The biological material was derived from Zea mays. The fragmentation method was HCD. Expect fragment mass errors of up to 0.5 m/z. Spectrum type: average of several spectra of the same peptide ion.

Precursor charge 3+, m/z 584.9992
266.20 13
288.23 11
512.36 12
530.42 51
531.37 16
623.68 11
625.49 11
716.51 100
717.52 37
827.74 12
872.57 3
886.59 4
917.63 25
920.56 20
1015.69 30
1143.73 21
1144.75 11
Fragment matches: 288.23 y2 +IR, 530.42 y4 +EL, 716.51 y5 +W, 1015.69 y8 +VTV, 1143.73 y9 +Q, 827.74 y13^2, 512.36 y4-18, 920.56 b8-18, 531.37 y4+i, 717.52 y5+i, 1144.75 y9+i
Leading candidate: VLLM[Oxidation]HQVTVWELIR (prob. 0.90)
Modifications: oxidation on M4
Formula: C81H133N21O20S
Intensity explained: 83%
Residues the ladder does not order: L2-H5, V7-V9, E11-L12, I13-R14